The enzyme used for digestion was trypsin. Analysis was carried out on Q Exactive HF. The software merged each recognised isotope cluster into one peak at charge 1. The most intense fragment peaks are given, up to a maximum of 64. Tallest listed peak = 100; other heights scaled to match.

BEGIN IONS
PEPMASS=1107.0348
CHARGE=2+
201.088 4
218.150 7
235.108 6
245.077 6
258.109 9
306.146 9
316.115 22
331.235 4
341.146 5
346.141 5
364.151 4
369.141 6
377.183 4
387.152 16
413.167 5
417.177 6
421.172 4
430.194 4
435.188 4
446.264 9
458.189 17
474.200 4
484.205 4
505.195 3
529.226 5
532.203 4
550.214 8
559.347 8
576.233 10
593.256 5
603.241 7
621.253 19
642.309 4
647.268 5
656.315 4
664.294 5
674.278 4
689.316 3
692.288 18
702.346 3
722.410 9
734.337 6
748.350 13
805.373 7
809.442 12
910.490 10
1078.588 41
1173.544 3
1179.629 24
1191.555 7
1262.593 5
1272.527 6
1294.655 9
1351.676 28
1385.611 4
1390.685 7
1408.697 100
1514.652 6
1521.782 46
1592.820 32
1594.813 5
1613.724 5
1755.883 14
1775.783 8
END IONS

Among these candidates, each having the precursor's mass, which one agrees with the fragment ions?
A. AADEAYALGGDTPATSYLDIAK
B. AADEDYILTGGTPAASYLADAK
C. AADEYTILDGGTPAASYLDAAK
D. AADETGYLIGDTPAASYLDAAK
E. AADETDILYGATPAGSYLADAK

Answer: A
For the b and y ions, the match counts are 21 for A, 3 for B, 4 for C, 3 for D and 3 for E.

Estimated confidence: 99%
Fragment matches: int. EA 201.088; y2 218.150; int. AY 235.108; int. DE 245.077; b3 258.109; int. AYA 306.146; int. ADE 316.115; y3 331.235; int. EAY-18 346.141; int. EAY 364.151; b4-18 369.141; b4 387.152; a5 430.194; int. EAYA 435.188; y4 446.264; b5 458.189; y5 559.347; a6 593.256; b6-18 603.241; b6 621.253; a7 664.294; b7-18 674.278; b7 692.288; y6 722.410; b8 805.373; y7 809.442; y8 910.490; y10 1078.588; y11 1179.629; y12 1294.655; y13 1351.676; y14-18 1390.685; y14 1408.697; y15 1521.782; y16 1592.820; y17 1755.883